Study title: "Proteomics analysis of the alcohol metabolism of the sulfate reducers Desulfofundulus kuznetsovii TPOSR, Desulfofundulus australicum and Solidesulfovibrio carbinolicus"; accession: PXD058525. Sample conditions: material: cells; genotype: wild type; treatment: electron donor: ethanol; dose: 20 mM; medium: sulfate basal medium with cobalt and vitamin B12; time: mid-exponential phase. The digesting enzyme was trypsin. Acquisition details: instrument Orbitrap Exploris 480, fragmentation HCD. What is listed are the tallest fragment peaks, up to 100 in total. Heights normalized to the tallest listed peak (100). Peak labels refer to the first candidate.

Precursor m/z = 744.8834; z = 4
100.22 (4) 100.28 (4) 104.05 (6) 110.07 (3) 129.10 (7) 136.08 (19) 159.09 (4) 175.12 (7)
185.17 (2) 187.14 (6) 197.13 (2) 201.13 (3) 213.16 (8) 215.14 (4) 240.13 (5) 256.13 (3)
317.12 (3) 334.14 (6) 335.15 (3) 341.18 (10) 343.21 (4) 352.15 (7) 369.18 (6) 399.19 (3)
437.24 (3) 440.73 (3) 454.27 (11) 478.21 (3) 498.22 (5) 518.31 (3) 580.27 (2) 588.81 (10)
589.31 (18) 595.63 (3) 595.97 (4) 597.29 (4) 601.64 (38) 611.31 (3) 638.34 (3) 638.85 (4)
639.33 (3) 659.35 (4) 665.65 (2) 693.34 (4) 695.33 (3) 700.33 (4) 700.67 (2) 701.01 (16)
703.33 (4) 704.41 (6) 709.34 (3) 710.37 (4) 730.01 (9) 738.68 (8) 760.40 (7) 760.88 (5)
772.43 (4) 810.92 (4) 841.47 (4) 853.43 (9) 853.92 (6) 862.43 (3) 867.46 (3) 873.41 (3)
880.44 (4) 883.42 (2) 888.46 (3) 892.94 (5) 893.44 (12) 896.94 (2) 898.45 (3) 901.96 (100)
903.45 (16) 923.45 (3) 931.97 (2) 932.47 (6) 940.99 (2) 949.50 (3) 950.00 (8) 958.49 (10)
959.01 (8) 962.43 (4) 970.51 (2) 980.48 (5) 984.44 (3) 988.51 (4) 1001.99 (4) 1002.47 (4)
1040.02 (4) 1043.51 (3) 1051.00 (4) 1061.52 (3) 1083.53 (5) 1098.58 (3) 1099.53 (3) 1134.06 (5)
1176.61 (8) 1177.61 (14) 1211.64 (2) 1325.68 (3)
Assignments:
104.05,imm. M
110.07,imm. H
136.08,imm. Y
175.12,y1
187.14,a2
197.13,b2-H2O
201.13,int VT
215.14,b2
341.18,a4
352.15,b4-NH3
369.18,b4
478.21,int PGEGH
518.31,y4
601.64,y16 3+
611.31,b6
639.33,y17 3+
693.34,b7-NH3
704.41,y6
710.37,b7
760.40,y13 2+
841.47,y7
853.43,y15 2+
880.44,b9-H2O
883.42,b17 2+
892.94,y16-H2O 2+
893.44,y16-NH3 2+
898.45,b9
901.96,y16 2+
949.50,y17-H2O 2+
958.49,y17 2+
970.51,y8
1040.02,y18 2+
1043.51,b10-H2O
1061.52,b10
1083.53,y19 2+
1098.58,y9
1134.06,y20 2+
1211.64,y10
1325.68,y11
ID: LTN[Ammonia-loss]GIEVTSYIPGEGHNLQEHSVVMIR - more likely than not